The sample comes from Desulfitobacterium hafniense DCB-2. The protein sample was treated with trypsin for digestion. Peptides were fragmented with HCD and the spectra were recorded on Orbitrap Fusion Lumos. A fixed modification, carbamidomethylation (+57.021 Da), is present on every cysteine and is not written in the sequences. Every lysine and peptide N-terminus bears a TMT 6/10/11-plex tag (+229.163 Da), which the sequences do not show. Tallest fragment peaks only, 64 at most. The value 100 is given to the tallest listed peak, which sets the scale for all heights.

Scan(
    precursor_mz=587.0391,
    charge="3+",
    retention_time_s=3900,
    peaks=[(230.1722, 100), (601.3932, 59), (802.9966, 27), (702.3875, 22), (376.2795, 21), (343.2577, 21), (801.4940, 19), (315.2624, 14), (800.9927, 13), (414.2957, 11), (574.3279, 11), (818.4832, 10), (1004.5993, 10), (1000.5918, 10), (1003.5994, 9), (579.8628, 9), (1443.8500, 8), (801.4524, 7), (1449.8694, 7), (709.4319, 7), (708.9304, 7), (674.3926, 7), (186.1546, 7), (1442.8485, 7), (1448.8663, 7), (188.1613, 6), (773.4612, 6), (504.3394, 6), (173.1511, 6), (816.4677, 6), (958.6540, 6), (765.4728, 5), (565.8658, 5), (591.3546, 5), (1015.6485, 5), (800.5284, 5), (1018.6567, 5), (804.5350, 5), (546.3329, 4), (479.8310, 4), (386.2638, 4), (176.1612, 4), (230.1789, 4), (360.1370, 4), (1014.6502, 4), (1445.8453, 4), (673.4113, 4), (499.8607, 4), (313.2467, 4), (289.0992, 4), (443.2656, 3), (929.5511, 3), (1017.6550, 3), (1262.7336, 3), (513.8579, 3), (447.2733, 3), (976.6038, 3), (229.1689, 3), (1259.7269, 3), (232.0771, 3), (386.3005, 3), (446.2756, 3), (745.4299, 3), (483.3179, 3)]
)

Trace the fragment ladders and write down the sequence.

The neutral mass is 1758.095 Da for the 3+ precursor at m/z 587.0391.

y series | from C-terminus | start H2O + H+ (19.018):
y1 376.2795: +357.2617 = K(+229.16)
y2 504.3394: +128.0599 = Q
y3 601.3932: +97.0538 = P
y4 958.6540: +357.2608 = K(+229.16)
Delta mass, final y ion to intact peptide (MH+): 800.45 = a stretch of undetermined residues

The b-ion series, read from the N-terminus, with a start of 1.007 (one proton):
b1 343.2577: +342.2504 = L/I with the terminal +229.16
b2 414.2957: +71.0380 = A
b3 574.3279: +160.0322 = C(+57.02)
b4 702.3875: +128.0596 = Q
b5 801.4524: +99.0649 = V

LACQVKPQK is the matched peptide, and its calculated mass is 1758.079 Da. Caveat: nothing in these steps tells L from I.

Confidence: confident, 99%
Peaks accounted for: tag ion 230.1722, a1 315.2624, b1 343.2577, int(ACQ) 360.1370, y1 376.2795, a2 386.3005, b2 414.2957, y4^2 479.8310, y2 504.3394, a3 546.3329, b3 574.3279, b6^2 579.8628, y3 601.3932, y7^2 673.4113, a4 674.3926, b4 702.3875, y8^2 708.9304, y8^2 iso1 709.4319, int(CQVK) 745.4299, a5 773.4612, b5 801.4524, y4 958.6540